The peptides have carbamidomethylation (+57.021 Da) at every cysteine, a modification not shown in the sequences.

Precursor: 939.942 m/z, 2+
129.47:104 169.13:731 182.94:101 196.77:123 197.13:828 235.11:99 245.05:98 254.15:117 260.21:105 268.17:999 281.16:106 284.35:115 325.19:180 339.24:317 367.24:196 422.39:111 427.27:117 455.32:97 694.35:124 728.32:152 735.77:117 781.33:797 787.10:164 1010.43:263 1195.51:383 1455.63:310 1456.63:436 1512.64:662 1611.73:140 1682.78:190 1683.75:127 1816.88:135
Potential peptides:
1. PVAVGPYGQTQPSCFDR [good]
Modifications: only the fixed ones; Calculated monoisotopic mass: 1877.8730 Da; Matched intensity: 76%; From protein: Reactive oxygen species modulator 1 (romo1, A0A8C4EU66); Residues: 2-18
Assignments: 169.13 a2, 197.13 b2, 254.15 internal VGP, 268.17 b3, 325.19 internal AVGP, 339.24 a4, 367.24 b4, 728.32 y12++, 781.33 y6, 1010.43 y8, 1195.51 y10, 1455.63 y12, 1456.63 y12 iso1, 1512.64 y13, 1611.73 y14

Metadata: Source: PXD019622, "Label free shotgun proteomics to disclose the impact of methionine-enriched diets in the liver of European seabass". The sample originates from Dicentrarchus labrax. Sample conditions: material: liver; time: 85 days of feeding. The proteins had been digested by trypsin. Acquired on Q Exactive.